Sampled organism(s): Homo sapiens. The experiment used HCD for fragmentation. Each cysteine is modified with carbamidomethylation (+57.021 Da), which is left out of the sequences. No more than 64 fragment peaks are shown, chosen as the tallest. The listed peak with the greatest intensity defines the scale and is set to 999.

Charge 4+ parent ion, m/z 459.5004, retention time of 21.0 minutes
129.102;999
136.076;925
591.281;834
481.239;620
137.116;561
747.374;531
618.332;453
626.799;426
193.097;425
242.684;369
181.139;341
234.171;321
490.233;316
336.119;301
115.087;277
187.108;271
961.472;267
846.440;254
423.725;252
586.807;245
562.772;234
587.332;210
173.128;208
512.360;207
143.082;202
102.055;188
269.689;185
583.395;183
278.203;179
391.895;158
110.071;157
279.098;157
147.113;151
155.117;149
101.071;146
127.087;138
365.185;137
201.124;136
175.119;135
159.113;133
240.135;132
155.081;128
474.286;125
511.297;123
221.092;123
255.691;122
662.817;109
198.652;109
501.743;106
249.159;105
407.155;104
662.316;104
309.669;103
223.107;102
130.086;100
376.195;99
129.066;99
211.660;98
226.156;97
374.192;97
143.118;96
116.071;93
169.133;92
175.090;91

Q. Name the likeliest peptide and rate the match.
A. KKALAAAGYDVEKNNSR (very high)

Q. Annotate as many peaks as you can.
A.
- 175.12: y1 +R
- 376.20: y3 +NS
- 490.23: y4 +N
- 618.33: y5 +K
- 309.67: y5^2+
- 747.37: y6 +E
- 374.19: y6^2+
- 846.44: y7 +V
- 423.73: y7^2+
- 961.47: y8 +D
- 481.24: y8^2+
- 562.77: y9^2+ +Y
- 591.28: y10^2+ +G
- 626.80: y11^2+ +A
- 662.32: y12^2+ +A
- 129.10: b2^2+ +KK
- 512.36: b5 +ALA
- 583.40: b6 +A
- 365.19: y6-H2O^2+
- 101.07: int AG-CO
- 115.09: int AA-CO
- 129.07: int AG
- 143.08: int AA
- 193.10: int GY-CO
- 221.09: int GY
- 279.10: int YD
- 336.12: int GYD
- 407.16: int AGYD
- 102.06: immonium E
- 136.08: immonium Y
- 662.82: y12^2+ 13C

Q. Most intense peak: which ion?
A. m/z 129.102 is due to b2^2+, that is, the first 2 residues (KK), charge 2+.

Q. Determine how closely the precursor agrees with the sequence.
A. Calculation gives m/z 459.4997, hence an error of +1.5 ppm.

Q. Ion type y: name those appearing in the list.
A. y1, y3, y4, y5, y6, y7, y8, y9, y10, y11 and y12.

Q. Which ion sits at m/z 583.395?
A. The ion b6 gives the peak at m/z 583.395; it corresponds to the first 6 residues (KKALAA), charge 1+.